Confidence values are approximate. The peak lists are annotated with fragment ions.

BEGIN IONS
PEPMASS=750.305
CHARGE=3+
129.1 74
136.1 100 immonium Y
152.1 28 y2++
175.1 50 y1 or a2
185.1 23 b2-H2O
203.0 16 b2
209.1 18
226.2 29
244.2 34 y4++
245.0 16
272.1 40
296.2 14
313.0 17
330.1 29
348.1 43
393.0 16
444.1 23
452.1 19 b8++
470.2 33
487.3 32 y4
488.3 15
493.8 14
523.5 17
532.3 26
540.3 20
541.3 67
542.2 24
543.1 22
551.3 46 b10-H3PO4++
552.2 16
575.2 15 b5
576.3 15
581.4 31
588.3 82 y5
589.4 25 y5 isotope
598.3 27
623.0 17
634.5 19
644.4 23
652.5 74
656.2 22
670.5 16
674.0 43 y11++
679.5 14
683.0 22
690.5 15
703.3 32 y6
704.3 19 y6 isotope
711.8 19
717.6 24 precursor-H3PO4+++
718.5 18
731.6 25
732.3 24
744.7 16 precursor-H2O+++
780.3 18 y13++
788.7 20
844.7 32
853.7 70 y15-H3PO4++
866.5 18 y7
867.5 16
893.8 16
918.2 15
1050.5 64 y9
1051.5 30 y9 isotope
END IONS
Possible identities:
- DSDKEDGRES(+79.97)PSYDTPSQR (98%)
Molecular formula: C86H134N27O42P | Share of listed intensity explained: 43% | Cleavages seen: 10 of 18 | Taxon: Mus musculus

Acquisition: The sample was prepared from Mus musculus. MS/MS acquired on Orbitrap Fusion Lumos. The fragment scans are low resolution (about ±0.5 m/z).